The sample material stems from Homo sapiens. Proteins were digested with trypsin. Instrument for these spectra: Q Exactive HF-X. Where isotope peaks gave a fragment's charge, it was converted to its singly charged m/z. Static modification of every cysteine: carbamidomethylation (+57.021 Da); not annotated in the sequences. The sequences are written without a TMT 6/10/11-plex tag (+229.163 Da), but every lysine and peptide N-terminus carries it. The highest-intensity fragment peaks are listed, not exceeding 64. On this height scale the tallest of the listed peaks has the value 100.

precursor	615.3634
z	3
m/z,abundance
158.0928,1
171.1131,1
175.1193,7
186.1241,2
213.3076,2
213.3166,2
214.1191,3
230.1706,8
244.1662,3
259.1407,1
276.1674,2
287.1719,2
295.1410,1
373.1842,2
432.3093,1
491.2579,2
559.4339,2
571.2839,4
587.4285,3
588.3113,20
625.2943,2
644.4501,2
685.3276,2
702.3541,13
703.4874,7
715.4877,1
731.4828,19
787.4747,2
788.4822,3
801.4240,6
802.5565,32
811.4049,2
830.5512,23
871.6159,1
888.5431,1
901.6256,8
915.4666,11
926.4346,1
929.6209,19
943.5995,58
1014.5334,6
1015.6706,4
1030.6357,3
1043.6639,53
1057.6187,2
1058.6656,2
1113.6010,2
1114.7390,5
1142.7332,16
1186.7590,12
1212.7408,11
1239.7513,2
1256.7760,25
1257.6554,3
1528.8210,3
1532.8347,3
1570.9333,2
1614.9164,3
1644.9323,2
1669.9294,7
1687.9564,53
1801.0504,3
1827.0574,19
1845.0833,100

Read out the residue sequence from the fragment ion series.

Neutral mass 1843.068 Da (precursor m/z 615.3634, 3+).

y series, C-terminal residue first, counted from water plus a proton (19.018):
y1 175.1193: +156.1015 = R
y2 276.1674: +101.0481 = T
y4 491.2579: +215.0905 = possibly N + T, or Q + S (order not shown)
y5 588.3113: +97.0534 = P
y6 702.3541: +114.0428 = N
y7 801.4240: +99.0699 = V
y8 915.4666: +114.0426 = N
y9 1014.5334: +99.0668 = V
y10 1113.6010: +99.0676 = V
y12 1257.6554: +144.0544 = possibly G + S (order not shown)
Step from the final y ion to the whole peptide (MH+): 586.42 = K(+229.16) with the terminal +229.16

b ladder, read from the N-terminal end, beginning with a proton (1.007):
b1 587.4285: +586.4212 = K(+229.16) with the terminal +229.16
b2 644.4501: +57.0216 = G
b3 731.4828: +87.0327 = S
b4 830.5512: +99.0684 = V
b5 929.6209: +99.0697 = V
b6 1043.6639: +114.0430 = N
b7 1142.7332: +99.0693 = V
b8 1256.7760: +114.0428 = N

Result: KGSVVNVNP{215.0905}TR, incomplete where a mass is shown.

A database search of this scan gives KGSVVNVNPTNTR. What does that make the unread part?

215.0905: TN, 215.091 by calculation
The peptide's calculated mass is 1843.068 Da.

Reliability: very high
Fragment matches: y1 (175.12) | y2 (276.17) | y4 (491.26) | y5 (588.31) | y6 (702.35) | y7 (801.42) | y8 (915.47) | y9 (1014.53) | y10 (1113.60) | y12 (1257.66) | b1 (587.43) | b2 (644.45) | b3 (731.48) | b4 (830.55) | b5 (929.62) | b6 (1043.66) | b7 (1142.73) | b8 (1256.78) | y1-NH3 (158.09) | y2-NH3 (259.14) | y3-NH3 (373.18) | y5-NH3 (571.28) | y6-NH3 (685.33) | b8-NH3 (1239.75) | a1 (559.43) | a3 (703.49) | a4 (802.56) | a5 (901.63) | a6 (1015.67) | a7 (1114.74) | internal VN-CO (186.12) | internal VN (214.12) | tag ion (230.17)